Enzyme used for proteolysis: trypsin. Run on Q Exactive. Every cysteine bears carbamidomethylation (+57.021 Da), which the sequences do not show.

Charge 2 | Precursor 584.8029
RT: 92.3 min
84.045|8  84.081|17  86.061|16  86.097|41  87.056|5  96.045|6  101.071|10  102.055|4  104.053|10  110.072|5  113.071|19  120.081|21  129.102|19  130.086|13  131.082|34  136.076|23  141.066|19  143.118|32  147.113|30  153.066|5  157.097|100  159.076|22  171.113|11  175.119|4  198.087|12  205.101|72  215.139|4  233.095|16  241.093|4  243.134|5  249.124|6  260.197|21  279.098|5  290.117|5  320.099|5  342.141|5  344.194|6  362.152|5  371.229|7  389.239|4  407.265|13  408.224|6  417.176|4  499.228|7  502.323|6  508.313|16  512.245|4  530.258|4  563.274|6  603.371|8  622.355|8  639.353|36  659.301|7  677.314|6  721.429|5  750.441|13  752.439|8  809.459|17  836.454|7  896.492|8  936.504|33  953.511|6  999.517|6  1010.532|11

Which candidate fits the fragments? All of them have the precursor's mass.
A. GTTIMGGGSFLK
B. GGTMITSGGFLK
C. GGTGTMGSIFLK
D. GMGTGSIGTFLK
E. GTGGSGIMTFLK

E, i.e. GTGGSGIMTFLK.

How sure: very strong
Peaks accounted for: 84.081 imm. K-NH3, 86.097 imm. L/I, 104.053 imm. M, 120.081 imm. F, 129.102 y1-H2O, 130.086 y1-NH3, 131.082 a2, 141.066 b2-H2O, 143.118 int GI-CO, 147.113 y1, 159.076 b2, 171.113 int GI, 198.087 b3-H2O, 205.101 int MT-CO, 233.095 int MT, 249.124 int TF, 260.197 y2, 342.141 b5-H2O, 407.265 y3, 417.176 b6, 508.313 y4, 512.245 b7-H2O, 530.258 b7, 639.353 y5, 752.439 y6, 809.459 y7, 896.492 y8, 953.511 y9, 1010.532 y10